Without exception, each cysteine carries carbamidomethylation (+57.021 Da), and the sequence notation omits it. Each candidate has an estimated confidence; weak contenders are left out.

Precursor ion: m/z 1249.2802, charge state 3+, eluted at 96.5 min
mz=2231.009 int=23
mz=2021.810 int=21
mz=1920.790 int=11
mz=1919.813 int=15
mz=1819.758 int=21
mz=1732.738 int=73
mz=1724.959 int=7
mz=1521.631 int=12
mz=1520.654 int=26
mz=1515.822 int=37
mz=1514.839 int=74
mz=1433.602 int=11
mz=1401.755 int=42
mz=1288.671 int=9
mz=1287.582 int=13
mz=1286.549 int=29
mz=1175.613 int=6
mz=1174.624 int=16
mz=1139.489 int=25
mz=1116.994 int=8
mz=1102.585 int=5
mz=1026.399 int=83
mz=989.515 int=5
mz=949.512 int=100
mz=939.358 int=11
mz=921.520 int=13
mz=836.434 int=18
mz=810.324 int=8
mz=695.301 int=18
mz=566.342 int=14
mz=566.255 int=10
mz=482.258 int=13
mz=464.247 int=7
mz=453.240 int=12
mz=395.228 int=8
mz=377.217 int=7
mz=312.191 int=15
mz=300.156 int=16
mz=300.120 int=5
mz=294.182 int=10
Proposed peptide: GELIQTGHIPGAINIPITTSPDSFFISEDEFEDR
ID confidence: near certain, 99%
Elemental formula: C167H253N41O57; Calculated monoisotopic mass: 3744.8159 Da; Intensity explained: 76%; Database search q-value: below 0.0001; Protein match: Rhodanese domain-containing protein (SMACR_01709, A0A8S9A5G5); Location: 143-176; Neutral mass: 3744.819 Da; Peptide ends: one end was not made by the enzyme; Order not fixed by the main ion series: G1-L3, I4-H8, P10-A12, I13-N14, P16-I17, P21-D22, F31-R34
Fragment ions: b(9) at 949.512, y(8) at 1026.399, b(15) at 1514.839, y(14) at 1732.738, b(14) at 1401.755, y(10) at 1286.549, y(12) at 1520.654, y(9) at 1139.489, y(15) at 1819.758, y(5) at 695.301, b(8) at 836.434, b(12) at 1174.624, b(3) at 300.156, internal-PIT at 312.191, a(9) at 921.520, y(7) at 939.358, y(16) at 1920.790, y(11) at 1433.602, internal-PIT-18 at 294.182, y(4) at 566.255, y(6) at 810.324, b(4)-18 at 395.228, b(17) at 1724.959, internal-SPD at 300.120

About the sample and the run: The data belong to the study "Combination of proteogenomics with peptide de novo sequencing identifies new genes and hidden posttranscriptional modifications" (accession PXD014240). Species sampled: Sordaria macrospora. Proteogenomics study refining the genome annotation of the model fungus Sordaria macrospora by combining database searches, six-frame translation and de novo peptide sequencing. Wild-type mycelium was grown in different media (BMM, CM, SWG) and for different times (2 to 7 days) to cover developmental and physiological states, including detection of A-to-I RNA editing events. Proteolysis was carried out with trypsin.